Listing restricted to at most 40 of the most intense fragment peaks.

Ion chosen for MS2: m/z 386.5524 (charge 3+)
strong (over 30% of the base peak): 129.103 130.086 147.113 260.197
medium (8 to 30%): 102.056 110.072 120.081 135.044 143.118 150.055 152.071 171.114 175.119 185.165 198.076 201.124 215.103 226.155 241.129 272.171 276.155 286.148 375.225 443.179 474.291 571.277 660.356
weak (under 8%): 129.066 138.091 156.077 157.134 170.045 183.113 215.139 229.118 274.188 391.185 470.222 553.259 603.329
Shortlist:
1. KPEDTIVDIK, probability 99%
Chemical formula: C51H88N12O18
Monoisotopic mass: 1156.6340 Da
Share of listed intensity explained: 53%
Backbone bonds with an ion: 7 of 9
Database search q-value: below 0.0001
Neutral mass: 1156.635 Da
Identified fragments: imm(E) at 102.056, y1-H2O at 129.103, y1-NH3 at 130.086, y1 at 147.113, b2 at 226.155, y2 at 260.197, y3 at 375.225, PEDT internal at 443.179, b4 at 470.222, y4 at 474.291, b5-H2O at 553.259, b5 at 571.277

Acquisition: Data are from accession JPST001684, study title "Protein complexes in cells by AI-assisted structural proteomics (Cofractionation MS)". Origin (species): Bacillus subtilis subsp. subtilis str. 168. Experimental condition: strain: 168. The proteins were cleaved with trypsin. The instrument in this experiment was Q Exactive.